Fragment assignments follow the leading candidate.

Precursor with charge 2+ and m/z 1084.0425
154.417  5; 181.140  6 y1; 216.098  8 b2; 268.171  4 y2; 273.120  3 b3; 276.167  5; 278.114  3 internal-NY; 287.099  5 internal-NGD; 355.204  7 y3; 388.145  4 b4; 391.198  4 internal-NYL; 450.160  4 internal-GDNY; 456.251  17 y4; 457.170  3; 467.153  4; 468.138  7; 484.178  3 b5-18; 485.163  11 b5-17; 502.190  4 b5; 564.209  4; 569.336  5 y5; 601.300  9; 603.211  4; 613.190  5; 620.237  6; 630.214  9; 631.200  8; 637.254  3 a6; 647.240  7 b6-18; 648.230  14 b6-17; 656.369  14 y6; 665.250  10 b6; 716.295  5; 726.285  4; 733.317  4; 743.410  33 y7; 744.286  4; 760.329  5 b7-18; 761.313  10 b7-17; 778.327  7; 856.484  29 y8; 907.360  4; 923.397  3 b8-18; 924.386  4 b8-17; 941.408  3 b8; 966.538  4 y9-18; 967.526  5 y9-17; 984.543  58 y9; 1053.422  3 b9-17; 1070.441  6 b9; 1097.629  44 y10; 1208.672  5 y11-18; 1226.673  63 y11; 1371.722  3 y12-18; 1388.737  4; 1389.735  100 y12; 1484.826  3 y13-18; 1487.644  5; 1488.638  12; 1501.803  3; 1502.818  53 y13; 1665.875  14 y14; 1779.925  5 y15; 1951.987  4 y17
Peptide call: TNGDNYLYEIQLSSITSSR(+6)
Posterior probability: 0.99
Lower-ranked matches: none in contention
Elemental formula: C86[13C]6H145N25O35 | Precursor mass error: +7.8 ppm | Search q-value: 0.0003 | Source protein: Cation-independent mannose-6-phosphate receptor (IGF2R, P11717) | Location: 2166-2184 | Order taken from the database: T1-N2

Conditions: The sample analysed here came from Homo sapiens. Digestion enzyme: trypsin. Acquisition: HCD on Q Exactive Plus.